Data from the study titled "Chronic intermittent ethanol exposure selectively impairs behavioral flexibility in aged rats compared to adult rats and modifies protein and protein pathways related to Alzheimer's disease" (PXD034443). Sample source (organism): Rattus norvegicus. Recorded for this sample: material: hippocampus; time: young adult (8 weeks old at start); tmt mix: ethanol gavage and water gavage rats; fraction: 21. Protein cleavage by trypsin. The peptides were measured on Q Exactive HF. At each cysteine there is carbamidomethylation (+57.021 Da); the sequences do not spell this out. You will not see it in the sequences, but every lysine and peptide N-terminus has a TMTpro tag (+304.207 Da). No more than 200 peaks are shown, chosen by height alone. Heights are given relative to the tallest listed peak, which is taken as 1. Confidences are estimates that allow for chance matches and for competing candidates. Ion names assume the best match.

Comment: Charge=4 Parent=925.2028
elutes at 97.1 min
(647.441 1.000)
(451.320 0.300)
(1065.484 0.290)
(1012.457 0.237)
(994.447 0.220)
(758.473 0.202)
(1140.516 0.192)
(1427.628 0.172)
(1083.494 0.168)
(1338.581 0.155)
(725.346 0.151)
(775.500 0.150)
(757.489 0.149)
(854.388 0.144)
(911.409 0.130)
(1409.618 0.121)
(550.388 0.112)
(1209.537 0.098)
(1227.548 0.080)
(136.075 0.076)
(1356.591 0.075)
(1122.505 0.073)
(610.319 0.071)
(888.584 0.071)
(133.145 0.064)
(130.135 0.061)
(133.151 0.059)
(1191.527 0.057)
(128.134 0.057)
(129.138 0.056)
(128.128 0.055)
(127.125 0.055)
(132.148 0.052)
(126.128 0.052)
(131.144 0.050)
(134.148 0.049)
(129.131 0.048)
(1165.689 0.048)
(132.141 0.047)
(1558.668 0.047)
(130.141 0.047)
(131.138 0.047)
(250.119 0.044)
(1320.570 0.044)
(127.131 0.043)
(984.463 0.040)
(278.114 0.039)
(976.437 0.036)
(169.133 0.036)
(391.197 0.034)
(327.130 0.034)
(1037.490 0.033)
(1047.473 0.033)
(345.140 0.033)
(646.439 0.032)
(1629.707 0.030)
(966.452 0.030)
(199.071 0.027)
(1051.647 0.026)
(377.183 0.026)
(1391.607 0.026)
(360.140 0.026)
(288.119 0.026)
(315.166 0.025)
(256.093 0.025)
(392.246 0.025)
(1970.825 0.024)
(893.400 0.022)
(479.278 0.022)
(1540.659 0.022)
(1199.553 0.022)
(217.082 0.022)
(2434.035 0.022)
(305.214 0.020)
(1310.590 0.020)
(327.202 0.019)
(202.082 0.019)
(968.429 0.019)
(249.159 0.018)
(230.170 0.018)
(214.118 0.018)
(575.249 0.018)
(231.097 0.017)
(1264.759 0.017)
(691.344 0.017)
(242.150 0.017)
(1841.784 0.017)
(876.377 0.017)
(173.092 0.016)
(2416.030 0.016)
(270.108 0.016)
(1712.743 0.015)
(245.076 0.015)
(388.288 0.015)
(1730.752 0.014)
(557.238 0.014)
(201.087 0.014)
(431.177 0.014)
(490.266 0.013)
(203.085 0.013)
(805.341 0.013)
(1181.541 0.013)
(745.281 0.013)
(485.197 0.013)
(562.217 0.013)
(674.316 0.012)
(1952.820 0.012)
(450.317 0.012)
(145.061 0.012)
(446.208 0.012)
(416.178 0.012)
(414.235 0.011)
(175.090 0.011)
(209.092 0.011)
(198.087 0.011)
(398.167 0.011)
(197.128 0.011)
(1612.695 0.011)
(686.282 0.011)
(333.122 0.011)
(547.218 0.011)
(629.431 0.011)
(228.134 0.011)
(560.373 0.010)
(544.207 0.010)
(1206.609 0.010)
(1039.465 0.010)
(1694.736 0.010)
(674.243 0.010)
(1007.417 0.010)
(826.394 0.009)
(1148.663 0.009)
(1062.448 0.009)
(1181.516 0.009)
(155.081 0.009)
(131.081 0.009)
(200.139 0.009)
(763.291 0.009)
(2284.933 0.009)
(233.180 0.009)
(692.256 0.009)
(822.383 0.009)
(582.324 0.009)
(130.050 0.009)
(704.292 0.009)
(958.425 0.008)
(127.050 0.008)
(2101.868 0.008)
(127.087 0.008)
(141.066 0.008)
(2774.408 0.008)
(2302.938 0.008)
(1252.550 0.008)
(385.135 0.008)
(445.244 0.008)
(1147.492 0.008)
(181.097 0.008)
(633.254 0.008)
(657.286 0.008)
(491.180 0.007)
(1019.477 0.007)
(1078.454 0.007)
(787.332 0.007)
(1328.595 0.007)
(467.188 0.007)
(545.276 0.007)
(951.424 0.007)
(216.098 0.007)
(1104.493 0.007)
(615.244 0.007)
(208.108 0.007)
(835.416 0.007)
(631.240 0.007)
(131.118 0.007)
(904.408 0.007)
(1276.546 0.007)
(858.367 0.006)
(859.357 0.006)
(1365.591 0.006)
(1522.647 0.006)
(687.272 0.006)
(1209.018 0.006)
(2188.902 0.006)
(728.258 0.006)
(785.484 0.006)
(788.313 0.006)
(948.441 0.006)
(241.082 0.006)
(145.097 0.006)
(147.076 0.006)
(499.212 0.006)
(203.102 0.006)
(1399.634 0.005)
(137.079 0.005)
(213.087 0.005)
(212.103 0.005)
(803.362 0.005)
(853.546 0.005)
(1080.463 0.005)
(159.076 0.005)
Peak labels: y1 (451.320), y2 (550.388), y3 (647.441), y4 (775.500), y5 (888.584), y6 (1051.647), y7 (1165.689), y8 (1264.759), b1 (392.246), b2 (479.278), b3 (610.319), b4 (725.346), b5 (854.388), b6 (911.409), b7 (1012.457), b8 (1083.494), b9 (1140.516), b10 (1227.548), b11 (1356.591), b12 (1427.628), b13 (1558.668), b14 (1629.707), b15 (1730.752), b21 (2434.035), y3-H2O (629.431), y4-H2O (757.489), y4-NH3 (758.473), y7-NH3 (1148.663), b6-H2O (893.400), b7-H2O (994.447), b8-H2O (1065.484), b9-H2O (1122.505), b10-H2O (1209.537), b11-H2O (1338.581), b12-H2O (1409.618), b13-H2O (1540.659), b15-H2O (1712.743), b16-H2O (1841.784), b17-H2O (1970.825), b18-H2O (2101.868), b19-H2O (2188.902), b20-H2O (2302.938), b21-H2O (2416.030), a3 (582.324), a5 (826.394), a7 (984.463), a10 (1199.553), a11 (1328.595), a12 (1399.634), internal GS-H2O (127.050), internal GT-CO (131.081), internal GT-H2O (141.066), internal GS (145.061), internal TA-CO (145.097), internal TA-H2O (155.081), internal GT (159.076), internal PV-CO (169.133), internal TA (173.092), internal AM-CO (175.090), internal PV (197.128), internal AGS-H2O (198.087), internal SE-H2O (199.071), internal NL-CO (200.139), internal EA (201.087), internal SN (202.082), internal AM (203.085), internal TE-CO (203.102), internal TE-H2O (213.087), internal VN (214.118), internal AGS (216.098), internal SE (217.082), internal NL (228.134), internal TE (231.097), internal IQ (242.150), internal DE (245.076), internal NY-CO (250.119), internal EGT-H2O (270.108), internal NY (278.114), internal EGT (288.119), internal SNL (315.166), internal NLV (327.202), internal MSN (333.122), internal AGSE (345.140), internal TEE (360.140), internal VNY (377.183), internal NYI (391.197), internal SNLV (414.235), internal ATEE (431.177), internal MSNL (446.208), internal LVNY (490.266), internal TEEM (491.180), imm(Y) (136.075), cleaved tag (305.214), tag reporter (126.128), tag reporter (127.125), tag reporter (127.131), tag reporter (128.128), tag reporter (128.134), tag reporter (129.131), tag reporter (129.138), tag reporter (130.135), tag reporter (130.141), tag reporter (131.138), tag reporter (131.144), tag reporter (132.141), tag reporter (132.148), tag reporter (133.145), tag reporter (133.151), tag reporter (134.148), imm(Y)+i (137.079)
Sequences that fit:
1. SSMDEGTAGSEAMATEEMSNLVNYIQPVK, 99%
Modified residues: only the fixed ones; Calculated mass: 3696.7818 Da; Precursor error: +0.1 ppm; Explained intensity: 86%; Bond coverage: 23 of 28; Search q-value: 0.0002